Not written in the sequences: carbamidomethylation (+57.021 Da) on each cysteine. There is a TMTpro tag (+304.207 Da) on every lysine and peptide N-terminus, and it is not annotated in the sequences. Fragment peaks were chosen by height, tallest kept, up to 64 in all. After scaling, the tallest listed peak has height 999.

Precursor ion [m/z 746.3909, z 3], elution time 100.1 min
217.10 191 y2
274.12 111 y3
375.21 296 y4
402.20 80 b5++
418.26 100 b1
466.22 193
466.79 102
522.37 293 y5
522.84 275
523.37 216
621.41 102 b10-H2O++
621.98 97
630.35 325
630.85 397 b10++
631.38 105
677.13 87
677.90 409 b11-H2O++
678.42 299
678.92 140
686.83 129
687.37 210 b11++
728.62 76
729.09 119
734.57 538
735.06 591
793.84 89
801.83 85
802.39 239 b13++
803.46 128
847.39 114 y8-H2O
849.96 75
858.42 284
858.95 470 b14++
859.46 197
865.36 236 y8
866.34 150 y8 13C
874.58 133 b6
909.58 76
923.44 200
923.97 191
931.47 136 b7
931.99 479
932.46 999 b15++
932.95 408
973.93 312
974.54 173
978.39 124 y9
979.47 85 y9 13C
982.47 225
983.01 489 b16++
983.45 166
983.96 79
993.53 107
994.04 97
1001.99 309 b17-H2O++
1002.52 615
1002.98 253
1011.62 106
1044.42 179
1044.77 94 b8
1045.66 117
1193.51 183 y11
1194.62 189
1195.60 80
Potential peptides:
  IAANEAGINTLDDLFTGPT (prob. 0.90)
Elemental formula: C92[13C]7H158N22[15N]2O34 | Backbone bonds with an ion: 12 of 18 | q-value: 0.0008 | Protein's organism: Streptomyces formicae | Precursor neutral mass: 2236.151 Da | Order taken from the database: A2-E5, N9-T10, P18-T19

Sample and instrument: The sample originates from Streptomyces formicae. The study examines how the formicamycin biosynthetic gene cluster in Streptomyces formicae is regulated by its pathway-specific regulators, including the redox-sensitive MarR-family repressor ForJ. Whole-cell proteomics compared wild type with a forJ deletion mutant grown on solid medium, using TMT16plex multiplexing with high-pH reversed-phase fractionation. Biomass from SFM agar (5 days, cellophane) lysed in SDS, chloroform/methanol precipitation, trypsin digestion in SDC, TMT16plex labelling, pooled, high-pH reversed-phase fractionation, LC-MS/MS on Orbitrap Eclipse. Sample details: material: whole-cell biomass; medium: SFM agar; time: 5 days growth. Proteolytic enzyme: trypsin. Tandem mass spectra were obtained on Orbitrap Eclipse by means of CID fragmentation. MS2 resolution: low (0.5 m/z tolerance).